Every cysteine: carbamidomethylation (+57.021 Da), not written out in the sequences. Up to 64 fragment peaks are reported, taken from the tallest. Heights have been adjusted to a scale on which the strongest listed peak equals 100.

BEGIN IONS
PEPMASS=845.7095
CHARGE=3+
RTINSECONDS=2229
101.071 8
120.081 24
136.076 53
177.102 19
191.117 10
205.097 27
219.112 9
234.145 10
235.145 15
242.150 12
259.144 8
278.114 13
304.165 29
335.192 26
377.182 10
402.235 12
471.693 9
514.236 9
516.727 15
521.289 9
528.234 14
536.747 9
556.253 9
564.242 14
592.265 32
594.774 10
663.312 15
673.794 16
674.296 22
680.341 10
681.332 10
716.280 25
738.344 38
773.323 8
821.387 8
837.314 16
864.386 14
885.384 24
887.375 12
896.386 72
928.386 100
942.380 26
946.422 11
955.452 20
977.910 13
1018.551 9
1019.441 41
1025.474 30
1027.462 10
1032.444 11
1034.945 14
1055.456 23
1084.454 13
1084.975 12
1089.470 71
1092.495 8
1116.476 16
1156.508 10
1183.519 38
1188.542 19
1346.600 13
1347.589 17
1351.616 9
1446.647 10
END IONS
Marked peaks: 234.145 -> y2 +SK, 335.192 -> y3 +T, 521.289 -> y5 +SV, 681.332 -> y6 +C, 738.344 -> y7 +G, 885.384 -> y8 +M[Oxidation], 1032.444 -> y9 +F, 516.727 -> y9²⁺, 1089.470 -> y10 +G, 1188.542 -> y11 +V, 594.774 -> y11²⁺, 1351.616 -> y12 +Y, 219.112 -> b2 +AF, 556.253 -> b5 +AEH, 716.280 -> b6 +C, 942.380 -> b8 +PE, 471.693 -> b8²⁺, 1055.456 -> b9 +L, 528.234 -> b9²⁺, 1183.519 -> b10 +Q, 592.265 -> b10²⁺, 1346.600 -> b11 +Y, 673.794 -> b11²⁺, 663.312 -> y6-H2O, 821.387 -> y8-CH4SO, 1025.474 -> y10-CH4SO, 191.117 -> a2, 1027.462 -> a9, 177.102 -> internal GF-CO, 205.097 -> internal GF, 242.150 -> internal LQ, 304.165 -> internal VGF, 101.071 -> Q immonium, 120.081 -> F immonium, 136.076 -> Y immonium, 674.296 -> b11²⁺+i, 1347.589 -> b11+i
Call: AFAEHCPELQYVGFM[Oxidation]GCSVTSK picked at isotope +1
Est. probability: 90%
Molecular formula: C110H164N28O35S3
Explained intensity: 60%
Neutral mass: 2534.107 Da (M+1 peak)
Residues whose order the peaks leave open: A1-F2, A3-H5, P7-E8, S18-V19, S21-K22

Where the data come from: The sample: run type: standard; material: synthetic tryptic peptide pool. Setup: Orbitrap Fusion ETD, HCD. Material: synthetic peptides.